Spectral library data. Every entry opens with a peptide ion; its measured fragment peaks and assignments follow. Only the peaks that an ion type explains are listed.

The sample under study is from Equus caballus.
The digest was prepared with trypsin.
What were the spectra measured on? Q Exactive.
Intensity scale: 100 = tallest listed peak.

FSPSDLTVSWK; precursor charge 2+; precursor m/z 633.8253
120.081 100.0% = immonium F
129.103 91.8% = y1-H2O+
130.087 13.5% = y1-NH3+
147.113 29.9% = y1+
159.092 18.0% = immonium W
207.114 31.2% = a2+
235.108 6.2% = b2+
282.109 5.2% = int. PSD-H2O
300.120 21.2% = int. PSD
330.166 3.7% = int. DLT
333.193 11.6% = y2+
413.204 5.5% = int. PSDL
420.226 17.3% = y3+
516.774 7.4% = y9++
519.294 7.6% = y4+
620.342 9.3% = y5+
733.424 5.2% = y6+
848.452 9.9% = y7+
935.485 22.2% = y8+
1032.540 8.4% = y9+
Confidence: confident

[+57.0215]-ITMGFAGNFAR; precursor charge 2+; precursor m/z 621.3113
104.054 2.5% = immonium M
112.088 2.0% = immonium R-NH3
120.081 8.1% = immonium F
143.118 100.0% = a1+
158.093 2.7% = y1-NH3+
171.113 3.5% = b1+
175.119 10.5% = y1+
229.130 1.9% = y2-NH3+
243.109 1.9% = int. AGN
244.166 10.6% = a2+
246.157 1.7% = y2+
254.150 17.6% = b2-H2O+
272.161 5.9% = b2+
276.135 1.2% = int. GFA
290.118 1.3% = int. TMG
319.140 1.5% = int. GNF
336.138 1.3% = int. MGF
376.199 1.7% = y3-NH3+
385.191 1.5% = b3-H2O+
390.178 1.6% = int. FAGN
393.226 1.2% = y3+
490.241 1.6% = y4-NH3+
564.291 4.5% = y5+
635.328 7.8% = y6+
782.397 4.9% = y7+
822.397 1.3% = y8-NH3+
839.417 19.3% = y8+
970.458 22.7% = y9+
1053.494 1.0% = y10-H2O+
1071.506 14.7% = y10+
Confidence: fairly confident